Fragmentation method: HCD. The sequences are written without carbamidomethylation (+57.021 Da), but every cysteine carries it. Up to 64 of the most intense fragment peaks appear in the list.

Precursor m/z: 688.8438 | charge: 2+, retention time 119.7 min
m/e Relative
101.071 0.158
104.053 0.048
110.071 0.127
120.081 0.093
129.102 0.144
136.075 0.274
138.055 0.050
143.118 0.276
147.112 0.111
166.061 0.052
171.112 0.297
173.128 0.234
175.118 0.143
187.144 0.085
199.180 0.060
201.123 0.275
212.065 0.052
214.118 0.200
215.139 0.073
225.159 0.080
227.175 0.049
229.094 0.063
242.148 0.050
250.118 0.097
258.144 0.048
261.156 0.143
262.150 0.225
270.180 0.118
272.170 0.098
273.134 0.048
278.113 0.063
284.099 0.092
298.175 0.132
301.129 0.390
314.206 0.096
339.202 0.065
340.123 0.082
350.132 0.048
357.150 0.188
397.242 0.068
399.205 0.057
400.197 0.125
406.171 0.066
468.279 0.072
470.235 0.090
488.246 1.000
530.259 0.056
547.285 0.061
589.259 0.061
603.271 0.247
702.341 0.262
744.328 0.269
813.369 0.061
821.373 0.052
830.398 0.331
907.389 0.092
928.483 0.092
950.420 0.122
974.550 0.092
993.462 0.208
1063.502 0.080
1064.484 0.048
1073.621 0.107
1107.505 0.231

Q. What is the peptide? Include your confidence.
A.
#1 GLVNYQVDPESR	confident

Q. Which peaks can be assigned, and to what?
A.
y(4) 488.246
y(7) 830.398
b(2) 171.112
a(2) 143.118
immonium Y 136.075
y(6) 702.341
y(5) 603.271
y(9) 1107.505
y(2) 262.150
y(8) 993.462
internal VN 214.118
immonium Q 101.071
y(1) 175.118
b(3) 270.180
internal NY-CO 250.118
y(4)-H2O 470.235
internal NYQ 406.171
internal NY 278.113
b(5) 547.285
y(7)-NH3 813.369
b(5)-NH3 530.259